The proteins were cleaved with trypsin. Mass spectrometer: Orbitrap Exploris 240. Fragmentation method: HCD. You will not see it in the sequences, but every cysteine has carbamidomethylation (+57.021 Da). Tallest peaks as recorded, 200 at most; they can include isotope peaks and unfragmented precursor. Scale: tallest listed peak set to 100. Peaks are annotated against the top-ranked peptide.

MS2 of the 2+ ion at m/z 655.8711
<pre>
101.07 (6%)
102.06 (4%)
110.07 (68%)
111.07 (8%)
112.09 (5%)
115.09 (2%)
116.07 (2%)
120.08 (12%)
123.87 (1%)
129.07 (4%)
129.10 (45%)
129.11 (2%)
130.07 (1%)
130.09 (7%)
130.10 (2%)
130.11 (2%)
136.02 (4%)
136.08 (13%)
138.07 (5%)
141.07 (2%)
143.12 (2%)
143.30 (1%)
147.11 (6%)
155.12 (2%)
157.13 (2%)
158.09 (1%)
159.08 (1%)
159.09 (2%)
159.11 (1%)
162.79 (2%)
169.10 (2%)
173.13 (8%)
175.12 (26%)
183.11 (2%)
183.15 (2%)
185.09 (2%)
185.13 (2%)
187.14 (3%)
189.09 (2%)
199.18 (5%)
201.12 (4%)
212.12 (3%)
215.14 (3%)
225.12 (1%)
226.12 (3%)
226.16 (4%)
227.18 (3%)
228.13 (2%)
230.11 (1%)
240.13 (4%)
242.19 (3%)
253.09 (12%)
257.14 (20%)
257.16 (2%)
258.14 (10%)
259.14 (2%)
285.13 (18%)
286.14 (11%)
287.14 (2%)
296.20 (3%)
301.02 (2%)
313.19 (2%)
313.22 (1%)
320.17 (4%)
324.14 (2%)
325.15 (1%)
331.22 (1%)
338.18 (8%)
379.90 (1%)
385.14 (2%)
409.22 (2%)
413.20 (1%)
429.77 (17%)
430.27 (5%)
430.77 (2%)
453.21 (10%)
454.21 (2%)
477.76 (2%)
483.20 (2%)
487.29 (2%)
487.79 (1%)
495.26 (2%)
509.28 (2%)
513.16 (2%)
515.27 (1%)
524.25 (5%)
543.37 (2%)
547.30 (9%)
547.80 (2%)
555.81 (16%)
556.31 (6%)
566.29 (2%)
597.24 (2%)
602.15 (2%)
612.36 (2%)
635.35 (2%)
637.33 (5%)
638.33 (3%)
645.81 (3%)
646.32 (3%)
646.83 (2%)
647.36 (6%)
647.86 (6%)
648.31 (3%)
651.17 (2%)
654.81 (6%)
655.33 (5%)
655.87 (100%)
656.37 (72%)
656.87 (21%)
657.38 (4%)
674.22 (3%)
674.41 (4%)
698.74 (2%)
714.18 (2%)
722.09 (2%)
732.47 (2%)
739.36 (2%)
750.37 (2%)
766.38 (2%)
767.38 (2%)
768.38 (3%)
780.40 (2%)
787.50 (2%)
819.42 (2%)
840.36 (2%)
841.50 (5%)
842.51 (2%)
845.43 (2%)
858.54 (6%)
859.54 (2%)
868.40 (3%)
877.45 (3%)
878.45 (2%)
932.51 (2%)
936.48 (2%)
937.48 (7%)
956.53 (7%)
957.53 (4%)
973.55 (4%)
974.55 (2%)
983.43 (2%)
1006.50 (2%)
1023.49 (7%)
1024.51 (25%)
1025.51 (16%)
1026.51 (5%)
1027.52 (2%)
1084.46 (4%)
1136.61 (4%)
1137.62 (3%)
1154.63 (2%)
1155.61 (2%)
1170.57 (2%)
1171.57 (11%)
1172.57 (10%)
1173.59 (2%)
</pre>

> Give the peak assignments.
110.07 immonium H | 111.07 immonium H iso1 | 112.09 immonium R-NH3 | 129.11 immonium R | 157.13 int. AI-CO | 158.09 y1-NH3 | 173.13 a2 | 175.12 y1 | 183.11 b2-H2O | 185.13 int. AI | 201.12 b2 | 253.09 int. HD | 320.17 b3-H2O | 331.22 y2 | 338.18 b3 | 429.77 y7++ | 430.27 y7++ iso1 | 430.77 y7++ iso2 | 453.21 b4 | 454.21 b4 iso1 | 487.29 y8++ | 487.79 y8++ iso1 | 524.25 b5 | 543.37 y4 | 547.30 y9-NH3++ | 547.80 y9-NH3++ iso1 | 555.81 y9++ | 556.31 y9++ iso1 | 612.36 y10++ | 637.33 b6 | 638.33 b6 iso1 | 647.36 prec-NH3++ | 647.86 prec-NH3++ iso1 | 655.87 prec++ | 656.37 prec++ iso1 | 656.87 prec++ iso2 | 674.41 y5 | 750.37 b7-H2O | 768.38 b7 | 787.50 y6 | 841.50 y7-NH3 | 842.51 y7-NH3 iso1 | 858.54 y7 | 859.54 y7 iso1 | 956.53 y8-NH3 | 957.53 y8-NH3 iso1 | 973.55 y8 | 1136.61 b10 | 1137.62 b10 iso1

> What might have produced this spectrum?
SLHDAIMIVRR [very strong]

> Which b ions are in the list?
b2, b3, b4, b5, b6, b7 and b10.